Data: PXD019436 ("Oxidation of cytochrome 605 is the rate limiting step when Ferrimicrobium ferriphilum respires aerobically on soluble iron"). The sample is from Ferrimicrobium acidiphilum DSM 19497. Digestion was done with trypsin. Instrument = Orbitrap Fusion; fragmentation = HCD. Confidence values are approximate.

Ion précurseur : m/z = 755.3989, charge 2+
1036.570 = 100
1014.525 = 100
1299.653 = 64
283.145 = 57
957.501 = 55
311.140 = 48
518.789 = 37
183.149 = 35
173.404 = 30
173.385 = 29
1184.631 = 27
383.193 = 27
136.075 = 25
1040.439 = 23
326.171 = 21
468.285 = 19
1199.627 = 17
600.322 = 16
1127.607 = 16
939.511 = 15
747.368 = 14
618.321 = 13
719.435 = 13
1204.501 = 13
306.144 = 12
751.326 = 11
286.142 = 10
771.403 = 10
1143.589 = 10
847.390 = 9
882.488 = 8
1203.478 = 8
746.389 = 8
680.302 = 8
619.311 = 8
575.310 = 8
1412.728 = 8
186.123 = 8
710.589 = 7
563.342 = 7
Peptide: PIDGLGPIESDIQR
Probability: 99%
Alternative assignments: none close
Mods: none | Precursor error: -0.1 ppm | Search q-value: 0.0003 | Protein match: ATP synthase subunit alpha (atpA, A0A0D8FX63) | Location: 118-131 | Measured neutral mass: 1508.783 Da | Residues the ladder does not order: P7-I8, S10-R14
Assigned peaks: {"y9": 1014.525, "y12": 1299.653, "y8": 957.501, "a2": 183.149, "y11": 1184.631, "b4": 383.193, "b3": 326.171, "y10": 1127.607, "y6": 747.368, "y5": 618.321, "int IDG": 286.142, "precursor-H2O 2+": 746.389, "y13": 1412.728}